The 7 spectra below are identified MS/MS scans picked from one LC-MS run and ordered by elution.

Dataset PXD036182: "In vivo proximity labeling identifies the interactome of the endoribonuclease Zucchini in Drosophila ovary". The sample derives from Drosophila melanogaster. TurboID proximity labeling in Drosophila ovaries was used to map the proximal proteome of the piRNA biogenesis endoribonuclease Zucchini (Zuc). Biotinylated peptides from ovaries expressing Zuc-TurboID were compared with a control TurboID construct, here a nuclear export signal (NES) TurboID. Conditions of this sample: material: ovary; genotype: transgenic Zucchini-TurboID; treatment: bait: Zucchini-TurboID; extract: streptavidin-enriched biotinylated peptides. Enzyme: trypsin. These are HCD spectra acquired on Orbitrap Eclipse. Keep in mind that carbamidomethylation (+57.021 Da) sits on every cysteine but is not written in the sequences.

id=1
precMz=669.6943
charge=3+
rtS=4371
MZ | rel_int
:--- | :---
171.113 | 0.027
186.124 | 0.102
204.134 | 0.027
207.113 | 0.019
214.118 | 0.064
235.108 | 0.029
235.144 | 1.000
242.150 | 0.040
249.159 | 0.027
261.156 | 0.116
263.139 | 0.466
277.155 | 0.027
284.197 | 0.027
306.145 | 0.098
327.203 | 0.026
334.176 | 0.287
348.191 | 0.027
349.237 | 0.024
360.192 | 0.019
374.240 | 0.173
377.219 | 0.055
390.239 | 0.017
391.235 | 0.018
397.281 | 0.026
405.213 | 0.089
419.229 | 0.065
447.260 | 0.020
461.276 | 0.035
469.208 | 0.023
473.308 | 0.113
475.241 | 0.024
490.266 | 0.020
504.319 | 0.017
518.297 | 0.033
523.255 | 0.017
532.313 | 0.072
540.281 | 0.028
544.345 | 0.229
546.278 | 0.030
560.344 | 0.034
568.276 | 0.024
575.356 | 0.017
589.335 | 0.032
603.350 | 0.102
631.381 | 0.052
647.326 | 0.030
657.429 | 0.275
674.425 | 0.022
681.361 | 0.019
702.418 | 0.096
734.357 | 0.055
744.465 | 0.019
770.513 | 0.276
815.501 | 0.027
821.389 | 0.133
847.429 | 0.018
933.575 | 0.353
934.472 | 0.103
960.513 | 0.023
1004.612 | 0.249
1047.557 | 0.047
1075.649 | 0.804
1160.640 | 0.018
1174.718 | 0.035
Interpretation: NVISFTGQLLLSSTAWNR
Estimated confidence: very likely
Other possibilities: none
PTMs: none
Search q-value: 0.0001
Peak labels: 186.124 = a2; 214.118 = b2; 327.203 = b3; 475.241 = y3; 546.278 = y4; 647.326 = y5; 734.357 = y6; 821.389 = y7; 847.429 = b8; 934.472 = y8; 960.513 = b9; 1047.557 = y9; 1160.640 = y10
Likely co-fragmented peptide: YVAAYLLAVLGGK, 2+, precursor 669.40. Ions: 204.134 = y2; 261.156 = y3; 263.139 = b2; 334.176 = b3; 374.240 = y4; 405.213 = b4; 473.308 = y5; 544.345 = y6; 568.276 = b5; 657.429 = y7; 681.361 = b6; 770.513 = y8; 933.575 = y9; 1004.612 = y10; 1075.649 = y11; 1174.718 = y12

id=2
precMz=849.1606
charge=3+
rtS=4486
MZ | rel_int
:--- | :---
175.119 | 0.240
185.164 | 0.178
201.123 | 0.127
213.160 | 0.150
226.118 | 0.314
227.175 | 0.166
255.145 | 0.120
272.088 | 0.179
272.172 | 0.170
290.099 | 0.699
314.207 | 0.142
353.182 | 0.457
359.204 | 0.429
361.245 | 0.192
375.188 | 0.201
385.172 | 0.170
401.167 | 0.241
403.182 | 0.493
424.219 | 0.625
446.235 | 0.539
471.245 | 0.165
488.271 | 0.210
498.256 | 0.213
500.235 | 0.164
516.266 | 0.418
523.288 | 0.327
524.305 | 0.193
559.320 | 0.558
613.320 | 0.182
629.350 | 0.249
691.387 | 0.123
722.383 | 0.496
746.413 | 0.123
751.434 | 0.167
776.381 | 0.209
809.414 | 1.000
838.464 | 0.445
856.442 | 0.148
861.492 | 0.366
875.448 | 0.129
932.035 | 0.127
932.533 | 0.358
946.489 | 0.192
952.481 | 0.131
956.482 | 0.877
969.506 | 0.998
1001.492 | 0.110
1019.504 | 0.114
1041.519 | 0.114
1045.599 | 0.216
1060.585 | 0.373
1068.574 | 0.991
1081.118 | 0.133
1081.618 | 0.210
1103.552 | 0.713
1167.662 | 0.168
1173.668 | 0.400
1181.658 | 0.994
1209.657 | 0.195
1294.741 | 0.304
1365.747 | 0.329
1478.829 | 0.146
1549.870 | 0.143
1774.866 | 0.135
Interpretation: VLTAAGGLSLLALGVYTAKGATGVVSR
Estimated confidence: very likely
Other possibilities: none
PTMs: none
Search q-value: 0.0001
Peak labels: 175.119 = y1; 185.164 = a2; 213.160 = b2; 314.207 = b3; 746.413 = y8; 932.035 = y19++; 1045.599 = y22++; 1081.118 = y23++; 1081.618 = y23++ iso1; 1209.657 = y12; 1365.747 = y14; 1478.829 = y15; 1549.870 = y16
Likely co-fragmented peptide: SSDLLLVMSNLYTLK, 2+, precursor 848.96. Ions: 290.099 = b3; 361.245 = y3; 403.182 = b4; 516.266 = b5; 524.305 = y4; 629.350 = b6; 751.434 = y6; 838.464 = y7; 946.489 = b9; 969.506 = y8; 1068.574 = y9; 1181.658 = y10; 1294.741 = y11

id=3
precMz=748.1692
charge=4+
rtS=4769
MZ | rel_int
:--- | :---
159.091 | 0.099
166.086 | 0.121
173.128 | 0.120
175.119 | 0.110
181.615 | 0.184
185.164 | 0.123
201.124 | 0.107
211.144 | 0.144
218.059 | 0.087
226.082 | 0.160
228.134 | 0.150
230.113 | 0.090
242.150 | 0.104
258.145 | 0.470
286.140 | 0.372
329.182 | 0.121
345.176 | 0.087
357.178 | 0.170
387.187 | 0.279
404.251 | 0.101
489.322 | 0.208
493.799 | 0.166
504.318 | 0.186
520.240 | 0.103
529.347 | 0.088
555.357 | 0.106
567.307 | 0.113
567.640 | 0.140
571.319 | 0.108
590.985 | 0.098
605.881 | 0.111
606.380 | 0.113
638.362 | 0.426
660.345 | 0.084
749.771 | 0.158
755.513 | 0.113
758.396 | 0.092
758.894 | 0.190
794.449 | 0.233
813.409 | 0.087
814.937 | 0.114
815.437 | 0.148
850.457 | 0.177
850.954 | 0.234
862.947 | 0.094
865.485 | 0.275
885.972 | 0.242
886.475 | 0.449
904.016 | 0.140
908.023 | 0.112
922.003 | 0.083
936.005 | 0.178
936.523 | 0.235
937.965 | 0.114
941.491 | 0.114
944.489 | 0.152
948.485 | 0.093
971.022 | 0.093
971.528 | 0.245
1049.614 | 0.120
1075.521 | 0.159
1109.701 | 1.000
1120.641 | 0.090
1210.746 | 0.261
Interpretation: TREAIVEKICTDVLAAVALAAGVPHSGLK
Estimated confidence: very likely
Other possibilities: none
PTMs: only the fixed ones
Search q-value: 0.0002
Peak labels: 228.134 = int. AGV; 242.150 = int. AAV; 258.145 = int. SGL; 404.251 = y4; 567.307 = b15+++; 567.640 = b15+++ iso1; 571.319 = b5; 590.985 = b16+++; 638.362 = y6; 758.396 = b13++; 794.449 = y8; 814.937 = b14++; 815.437 = b14++ iso1; 850.457 = b15++; 850.954 = b15++ iso1; 865.485 = y9; 885.972 = b16++; 886.475 = b16++ iso1; 936.523 = y10; 971.022 = b18++; 1049.614 = y11; 1120.641 = y12

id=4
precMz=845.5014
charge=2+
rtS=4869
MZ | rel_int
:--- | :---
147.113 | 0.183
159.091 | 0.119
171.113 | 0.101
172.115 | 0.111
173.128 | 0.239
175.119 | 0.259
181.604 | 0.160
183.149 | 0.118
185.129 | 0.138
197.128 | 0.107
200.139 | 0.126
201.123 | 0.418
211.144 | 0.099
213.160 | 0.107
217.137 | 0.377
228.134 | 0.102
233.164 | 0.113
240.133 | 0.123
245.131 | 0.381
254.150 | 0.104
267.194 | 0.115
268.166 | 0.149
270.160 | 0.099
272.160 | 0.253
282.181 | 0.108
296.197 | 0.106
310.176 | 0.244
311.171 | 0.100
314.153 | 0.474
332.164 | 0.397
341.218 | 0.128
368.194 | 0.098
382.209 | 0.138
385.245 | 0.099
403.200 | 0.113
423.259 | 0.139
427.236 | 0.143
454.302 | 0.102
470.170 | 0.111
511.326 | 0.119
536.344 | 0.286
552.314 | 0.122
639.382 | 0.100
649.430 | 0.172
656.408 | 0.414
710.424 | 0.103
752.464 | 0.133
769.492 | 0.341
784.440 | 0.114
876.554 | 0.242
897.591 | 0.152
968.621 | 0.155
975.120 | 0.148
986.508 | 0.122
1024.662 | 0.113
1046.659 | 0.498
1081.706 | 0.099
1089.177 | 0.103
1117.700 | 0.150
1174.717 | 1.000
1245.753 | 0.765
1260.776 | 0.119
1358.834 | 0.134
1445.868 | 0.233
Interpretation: MLSLAGAGINILLLYK
Estimated confidence: near certain
Other possibilities: none
PTMs: none
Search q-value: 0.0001
Peak labels: 147.113 = y1; 171.113 = int. GI; 173.128 = int. LS-CO; 185.129 = int. LA; 200.139 = int. IN-CO; 201.123 = int. LS; 217.137 = a2; 228.134 = int. IN; 245.131 = b2; 254.150 = int. SLA-H2O; 272.160 = int. SLA; 310.176 = y2; 314.153 = b3-H2O; 332.164 = b3; 341.218 = int. INI; 385.245 = int. LSLA; 423.259 = y3; 427.236 = b4-H2O; 454.302 = int. INIL; 536.344 = y4; 649.430 = y5; 876.554 = y7; 1046.659 = y9; 1117.700 = y10; 1174.717 = y11; 1245.753 = y12; 1358.834 = y13; 1445.868 = y14

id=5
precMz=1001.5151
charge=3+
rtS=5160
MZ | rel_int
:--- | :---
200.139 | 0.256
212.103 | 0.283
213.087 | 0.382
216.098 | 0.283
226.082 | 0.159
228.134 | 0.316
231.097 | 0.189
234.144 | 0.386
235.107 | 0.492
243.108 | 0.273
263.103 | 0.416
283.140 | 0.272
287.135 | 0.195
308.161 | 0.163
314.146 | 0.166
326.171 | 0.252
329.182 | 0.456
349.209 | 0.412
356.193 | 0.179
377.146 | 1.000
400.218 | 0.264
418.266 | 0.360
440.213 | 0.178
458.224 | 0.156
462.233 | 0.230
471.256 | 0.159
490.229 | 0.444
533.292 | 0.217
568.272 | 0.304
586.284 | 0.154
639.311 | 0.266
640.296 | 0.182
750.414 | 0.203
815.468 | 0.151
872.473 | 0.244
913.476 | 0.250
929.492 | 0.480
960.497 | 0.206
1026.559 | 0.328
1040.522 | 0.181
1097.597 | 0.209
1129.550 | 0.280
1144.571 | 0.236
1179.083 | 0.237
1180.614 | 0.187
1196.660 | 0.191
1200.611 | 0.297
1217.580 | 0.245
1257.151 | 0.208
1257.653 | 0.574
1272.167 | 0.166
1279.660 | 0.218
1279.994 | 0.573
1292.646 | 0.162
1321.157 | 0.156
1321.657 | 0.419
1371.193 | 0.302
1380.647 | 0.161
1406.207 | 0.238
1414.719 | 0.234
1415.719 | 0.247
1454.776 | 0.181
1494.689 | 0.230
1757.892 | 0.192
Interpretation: DFNIILDDVSLTELSFGKEYTAAIEAK
Estimated confidence: very likely
Other possibilities: none
PTMs: none
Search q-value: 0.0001
Peak labels: 200.139 = y2-H2O; 235.107 = a2; 263.103 = b2; 329.182 = y3-H2O; 377.146 = b3; 462.233 = a4; 490.229 = b4; 586.284 = b5-NH3; 1180.614 = y11; 1200.611 = y22++; 1257.151 = y23++; 1257.653 = y23++ iso1; 1414.719 = y13; 1415.719 = y13 iso1; 1757.892 = y16

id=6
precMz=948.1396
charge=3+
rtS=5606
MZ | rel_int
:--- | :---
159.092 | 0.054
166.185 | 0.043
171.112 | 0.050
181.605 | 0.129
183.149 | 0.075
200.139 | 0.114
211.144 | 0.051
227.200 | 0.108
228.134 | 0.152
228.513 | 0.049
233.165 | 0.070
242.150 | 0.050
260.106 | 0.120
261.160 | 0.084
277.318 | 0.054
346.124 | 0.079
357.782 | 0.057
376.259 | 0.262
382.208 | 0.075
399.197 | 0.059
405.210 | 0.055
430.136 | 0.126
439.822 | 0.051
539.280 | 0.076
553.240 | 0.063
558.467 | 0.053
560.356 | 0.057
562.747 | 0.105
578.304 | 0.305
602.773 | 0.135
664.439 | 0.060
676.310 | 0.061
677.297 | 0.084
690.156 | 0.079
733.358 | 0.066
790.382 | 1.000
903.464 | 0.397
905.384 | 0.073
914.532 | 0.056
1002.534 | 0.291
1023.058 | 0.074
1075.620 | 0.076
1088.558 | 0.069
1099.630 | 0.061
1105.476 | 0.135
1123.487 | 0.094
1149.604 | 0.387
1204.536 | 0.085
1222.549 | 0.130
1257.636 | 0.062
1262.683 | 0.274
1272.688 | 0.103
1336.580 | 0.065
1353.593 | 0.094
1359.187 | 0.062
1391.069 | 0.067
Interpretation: NLGNSCYINSVMQVLFVIPDFQQR
Estimated confidence: very likely
Other possibilities: none
PTMs: only the fixed ones
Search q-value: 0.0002
Peak labels: 171.112 = int. LG; 183.149 = int. IP-CO; 200.139 = a2; 211.144 = int. IP; 228.134 = b2; 233.165 = int. LF-CO; 260.106 = int. MQ; 261.160 = int. LF; 399.197 = b4; 578.304 = y4; 676.310 = y5-NH3; 790.382 = y6; 903.464 = y7; 905.384 = b8-NH3; 1002.534 = y8; 1105.476 = b10-H2O; 1123.487 = b10; 1149.604 = y9; 1204.536 = b11-H2O; 1222.549 = b11; 1262.683 = y10; 1353.593 = b12

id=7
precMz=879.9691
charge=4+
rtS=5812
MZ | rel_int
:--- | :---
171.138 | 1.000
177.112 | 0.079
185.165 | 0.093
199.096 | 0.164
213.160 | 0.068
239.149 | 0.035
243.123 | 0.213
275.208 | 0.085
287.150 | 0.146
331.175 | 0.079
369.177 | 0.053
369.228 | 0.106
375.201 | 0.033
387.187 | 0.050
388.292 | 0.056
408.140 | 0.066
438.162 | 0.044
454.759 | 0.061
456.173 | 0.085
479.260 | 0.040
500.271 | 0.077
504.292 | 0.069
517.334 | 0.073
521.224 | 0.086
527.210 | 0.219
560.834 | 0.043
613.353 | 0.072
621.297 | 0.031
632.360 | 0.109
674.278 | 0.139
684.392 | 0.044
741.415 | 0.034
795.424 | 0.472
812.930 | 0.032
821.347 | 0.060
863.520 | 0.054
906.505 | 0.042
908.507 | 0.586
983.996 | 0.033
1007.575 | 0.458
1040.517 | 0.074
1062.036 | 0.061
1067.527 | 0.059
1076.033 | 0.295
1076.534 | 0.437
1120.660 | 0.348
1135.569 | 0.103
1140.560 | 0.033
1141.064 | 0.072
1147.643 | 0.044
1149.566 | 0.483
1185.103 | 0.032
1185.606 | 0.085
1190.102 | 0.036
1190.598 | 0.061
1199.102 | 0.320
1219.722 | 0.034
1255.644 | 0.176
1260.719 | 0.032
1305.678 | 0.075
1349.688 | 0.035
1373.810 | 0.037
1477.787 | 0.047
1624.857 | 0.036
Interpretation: (pyro)-QEGTGAFFKGAFSNILRGTGGAFVLVLYDEIKK
Estimated confidence: very likely
Other possibilities: none
PTMs: cyclisation to pyroglutamate on the N-terminus
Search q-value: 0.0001
Peak labels: 185.165 = int. VL-CO; 213.160 = int. VL; 275.208 = y2; 375.201 = int. GAFV; 388.292 = y3; 408.140 = int. YDE; 438.162 = b5-H2O; 454.759 = y7++; 456.173 = b5; 504.292 = y8++; 517.334 = y4; 521.224 = int. LYDE; 527.210 = b6; 560.834 = y9++; 632.360 = y5; 674.278 = b7; 795.424 = y6; 821.347 = b8; 908.507 = y7; 1007.575 = y8; 1040.517 = b21++; 1067.527 = b22-NH3++; 1076.033 = b22++; 1076.534 = b22++ iso1; 1120.660 = y9; 1140.560 = b23-H2O++; 1141.064 = b23-NH3++; 1149.566 = b23++; 1190.102 = b24-H2O++; 1190.598 = b24-NH3++; 1199.102 = b24++; 1219.722 = y10; 1255.644 = b25++